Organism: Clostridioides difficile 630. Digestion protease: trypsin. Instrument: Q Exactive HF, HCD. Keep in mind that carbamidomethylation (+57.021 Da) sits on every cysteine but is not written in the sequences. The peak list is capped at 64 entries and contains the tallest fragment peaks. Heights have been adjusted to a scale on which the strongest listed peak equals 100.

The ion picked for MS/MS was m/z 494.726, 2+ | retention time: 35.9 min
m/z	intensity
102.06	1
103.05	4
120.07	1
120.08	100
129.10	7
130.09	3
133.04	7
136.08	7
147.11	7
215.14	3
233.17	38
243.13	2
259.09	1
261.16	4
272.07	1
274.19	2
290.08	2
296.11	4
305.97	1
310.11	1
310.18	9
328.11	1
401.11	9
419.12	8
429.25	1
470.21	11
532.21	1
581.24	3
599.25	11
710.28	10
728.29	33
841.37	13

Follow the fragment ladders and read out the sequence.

The precursor is at m/z 494.726, its charge is 2+, and its neutral mass is 987.437 Da.

Here is the y series, read from the C-terminus and starting from water plus a proton (19.018):
y1 147.11: +128.09 = K
y2 310.18: +163.07 = Y
y3 470.21: +160.03 = C(+57.02)
y4 599.25: +129.04 = E
y5 728.29: +129.04 = E
y6 841.37: +113.08 = L/I
Last y -> MH+ (whole peptide): 147.07 = F

Peptide matched to the spectrum: FLEECYK, computed mass 987.437 Da. The steps do not tell L from I, so the letters chosen there are not shown by the ladders.

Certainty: near certain
Ions assigned: y(1) = 147.11 | y(2) = 310.18 | y(3) = 470.21 | y(4) = 599.25 | y(5) = 728.29 | y(6) = 841.37 | b(2) = 261.16 | y(1)-H2O = 129.10 | y(1)-NH3 = 130.09 | y(4)-H2O = 581.24 | y(5)-H2O = 710.28 | a(2) = 233.17 | int. LE-CO = 215.14 | int. LE = 243.13 | int. EE = 259.09 | int. EC-H2O = 272.07 | int. EC = 290.08 | int. EEC-H2O = 401.11 | int. EEC = 419.12 | int. LEEC = 532.21 | imm E = 102.06 | imm F = 120.08 | imm C(cam) = 133.04 | imm Y = 136.08